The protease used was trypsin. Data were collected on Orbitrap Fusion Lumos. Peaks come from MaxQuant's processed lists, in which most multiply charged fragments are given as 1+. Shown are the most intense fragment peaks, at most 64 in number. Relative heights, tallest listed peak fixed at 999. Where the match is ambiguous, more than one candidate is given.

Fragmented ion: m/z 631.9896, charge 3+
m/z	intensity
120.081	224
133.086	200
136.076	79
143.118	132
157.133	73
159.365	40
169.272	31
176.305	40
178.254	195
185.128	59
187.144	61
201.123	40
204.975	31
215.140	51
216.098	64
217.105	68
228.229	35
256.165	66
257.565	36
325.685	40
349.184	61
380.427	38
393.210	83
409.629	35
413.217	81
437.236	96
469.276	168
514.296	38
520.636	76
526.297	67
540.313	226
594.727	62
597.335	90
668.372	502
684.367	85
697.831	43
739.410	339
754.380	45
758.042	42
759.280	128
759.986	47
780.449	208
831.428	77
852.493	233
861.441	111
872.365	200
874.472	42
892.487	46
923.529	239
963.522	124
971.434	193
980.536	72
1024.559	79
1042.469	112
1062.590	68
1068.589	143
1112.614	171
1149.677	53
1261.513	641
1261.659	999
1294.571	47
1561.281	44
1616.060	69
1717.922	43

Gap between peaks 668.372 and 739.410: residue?
The spacing of 71.038 matches alanine (A), whose residue mass is 71.037.

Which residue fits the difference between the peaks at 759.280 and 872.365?
The gap is 113.085, which matches leucine or isoleucine (L/I), residue mass 113.084.

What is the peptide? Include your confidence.
NEEDAAELVALAQAVNAR(+10.01)
Reliability: confident

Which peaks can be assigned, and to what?
y(6)+ at 668.37, y(7)+ at 739.41, y(9)+ at 923.53, y(8)+ at 852.49, y(5)+ at 540.31, b(8)+ at 872.37, b(9)+ at 971.43, y(4)+ at 469.28, b(7)+ at 759.28, b(10)+ at 1042.47, int(QAVN) at 413.22, y(2)+ at 256.17, a(2)+ at 216.10, y(1)+ at 185.13

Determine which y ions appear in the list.
y1, y2, y4, y5, y6, y7, y8 and y9.